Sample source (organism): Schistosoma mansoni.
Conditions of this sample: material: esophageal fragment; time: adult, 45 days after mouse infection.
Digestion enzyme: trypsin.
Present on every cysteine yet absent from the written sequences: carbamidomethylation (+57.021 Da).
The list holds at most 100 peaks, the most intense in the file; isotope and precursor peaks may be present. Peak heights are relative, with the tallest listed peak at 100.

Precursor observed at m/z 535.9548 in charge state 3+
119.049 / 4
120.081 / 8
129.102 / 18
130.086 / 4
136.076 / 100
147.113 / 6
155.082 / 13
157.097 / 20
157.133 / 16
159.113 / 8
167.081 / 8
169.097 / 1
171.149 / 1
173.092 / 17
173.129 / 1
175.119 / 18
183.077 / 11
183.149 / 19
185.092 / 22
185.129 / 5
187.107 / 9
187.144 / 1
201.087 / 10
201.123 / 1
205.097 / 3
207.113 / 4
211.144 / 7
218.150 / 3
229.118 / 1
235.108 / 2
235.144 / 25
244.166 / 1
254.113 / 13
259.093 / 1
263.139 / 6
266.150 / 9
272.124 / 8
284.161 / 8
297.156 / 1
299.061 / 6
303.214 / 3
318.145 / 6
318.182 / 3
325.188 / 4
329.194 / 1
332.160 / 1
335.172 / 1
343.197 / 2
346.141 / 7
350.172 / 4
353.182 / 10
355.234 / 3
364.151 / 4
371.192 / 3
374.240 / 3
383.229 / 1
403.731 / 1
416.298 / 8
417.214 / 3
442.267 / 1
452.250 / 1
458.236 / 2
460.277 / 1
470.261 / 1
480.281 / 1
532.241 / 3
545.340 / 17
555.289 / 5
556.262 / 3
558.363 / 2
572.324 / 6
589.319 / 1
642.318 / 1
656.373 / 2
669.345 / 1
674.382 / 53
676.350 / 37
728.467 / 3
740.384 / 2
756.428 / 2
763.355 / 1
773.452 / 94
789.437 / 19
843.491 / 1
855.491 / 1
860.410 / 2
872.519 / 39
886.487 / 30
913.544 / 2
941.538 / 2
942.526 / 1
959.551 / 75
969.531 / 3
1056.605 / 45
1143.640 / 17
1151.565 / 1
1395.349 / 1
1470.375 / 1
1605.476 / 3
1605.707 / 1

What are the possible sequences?
EAYVSPSVVEELKR - 99%

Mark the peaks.
136.076 imm. Y; 157.097 int SP-CO; 159.113 int VS-CO; 167.081 int SP-H2O; 169.097 int VS-H2O; 173.092 a2; 175.119 y1; 183.077 b2-H2O; 185.092 int SP; 187.107 int VS; 201.087 b2; 201.123 int VE-CO; 207.113 int AY-CO; 229.118 int VE; 235.108 int AY; 235.144 int YV-CO; 254.113 int SPS-H2O; 259.093 int EE; 263.139 int YV; 266.150 int VSP-H2O; 272.124 int SPS; 284.161 int VSP; 303.214 y2; 332.160 int YVS-H2O; 346.141 b3-H2O; 350.172 int YVS; 364.151 b3; 371.192 int VSPS; 383.229 int PSVV; 416.298 y3; 480.281 y8++; 532.241 b5-H2O; 545.340 y4; 572.324 y10++; 656.373 y5-H2O; 674.382 y5; 756.428 y6-NH3; 773.452 y6; 855.491 y7-NH3; 872.519 y7; 941.538 y8-H2O; 942.526 y8-NH3; 959.551 y8; 1056.605 y9; 1143.640 y10
Probably mixed in: ALPLSEELAK [z=2] - 147.113 y1; 185.129 b2; 218.150 y2; 460.277 y4; 589.319 y5; 676.350 y6; 740.384 b7; 789.437 y7; 886.487 y8